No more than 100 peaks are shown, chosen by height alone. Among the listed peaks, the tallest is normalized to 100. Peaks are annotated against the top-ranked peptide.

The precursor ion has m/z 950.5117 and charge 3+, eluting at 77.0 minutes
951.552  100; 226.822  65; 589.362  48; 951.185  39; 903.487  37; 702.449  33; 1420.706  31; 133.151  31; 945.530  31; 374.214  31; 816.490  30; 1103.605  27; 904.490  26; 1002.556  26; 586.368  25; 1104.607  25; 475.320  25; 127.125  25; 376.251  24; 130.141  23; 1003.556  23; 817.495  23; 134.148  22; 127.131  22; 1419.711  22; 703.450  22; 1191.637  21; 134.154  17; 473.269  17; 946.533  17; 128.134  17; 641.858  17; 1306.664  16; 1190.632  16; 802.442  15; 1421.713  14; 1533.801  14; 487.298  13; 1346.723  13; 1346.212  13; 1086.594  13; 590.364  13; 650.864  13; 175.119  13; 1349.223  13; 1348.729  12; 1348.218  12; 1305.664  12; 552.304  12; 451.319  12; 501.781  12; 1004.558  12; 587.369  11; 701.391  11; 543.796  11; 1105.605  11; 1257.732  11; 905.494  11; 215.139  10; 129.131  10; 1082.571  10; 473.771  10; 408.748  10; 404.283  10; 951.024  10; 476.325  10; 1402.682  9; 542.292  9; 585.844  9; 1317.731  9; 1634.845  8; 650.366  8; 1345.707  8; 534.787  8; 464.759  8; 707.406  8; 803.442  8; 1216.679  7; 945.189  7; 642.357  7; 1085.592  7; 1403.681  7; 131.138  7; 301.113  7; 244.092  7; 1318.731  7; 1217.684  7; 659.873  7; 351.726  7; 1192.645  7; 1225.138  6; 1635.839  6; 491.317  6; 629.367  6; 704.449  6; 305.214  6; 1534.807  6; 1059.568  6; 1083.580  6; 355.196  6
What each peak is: 175.12 (y(1) +R); 374.21 (y(3) +AQ); 487.30 (y(4) +I); 586.37 (y(5) +V); 701.39 (y(6) +D); 802.44 (y(7) +T); 903.49 (y(8) +T); 501.78 (y(9)++ +V); 552.30 (y(10)++ +T); 1190.63 (y(11) +S); 1305.66 (y(12) +D); 1419.71 (y(13) +N); 376.25 (b(1) +[TMTpro]-A); 475.32 (b(2) +V); 589.36 (b(3) +N); 702.45 (b(4) +L); 816.49 (b(5) +N); 945.53 (b(6) +E); 1002.56 (b(7) +G); 1103.61 (b(8) +T); 1216.68 (b(9) +L); 1317.73 (b(10) +T); 543.80 (y(10)-NH3++); 1402.68 (y(13)-NH3); 1085.59 (b(8)-H2O); 215.14 (TL internal); 244.09 (NE internal); 301.11 (NEG internal); 305.21 (intact tag); 127.13 (reporter ion); 127.13 (reporter ion); 128.13 (reporter ion); 129.13 (reporter ion); 130.14 (reporter ion); 131.14 (reporter ion); 133.15 (reporter ion); 134.15 (reporter ion); 134.15 (reporter ion); 476.33 (b(2) 13C); 587.37 (y(5) 13C); 590.36 (b(3) 13C); 703.45 (b(4) 13C); 704.45 (b(4) 13C2); 803.44 (y(7) 13C); 817.50 (b(5) 13C); 904.49 (y(8) 13C); 905.49 (y(8) 13C2); 946.53 (b(6) 13C); 1003.56 (b(7) 13C); 1004.56 (b(7) 13C2); 1104.61 (b(8) 13C); 1105.61 (b(8) 13C2); 1191.64 (y(11) 13C); 1192.65 (y(11) 13C2); 1217.68 (b(9) 13C); 1306.66 (y(12) 13C); 1318.73 (b(10) 13C); 1403.68 (y(13)-NH3 13C); 1420.71 (y(13) 13C); 1421.71 (y(13) 13C2)
Possible peptides: {"[TMTpro]-AVNLNEGTLTLNDSTVTTDVIAQR": 0.99}
Precursor mass error: +1.1 ppm; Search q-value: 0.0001; Neutral mass: 2848.513 Da; Order not shown by the fragments: A22-Q23

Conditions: Proteins were subjected to digestion with trypsin. The instrument used was Orbitrap Fusion Lumos.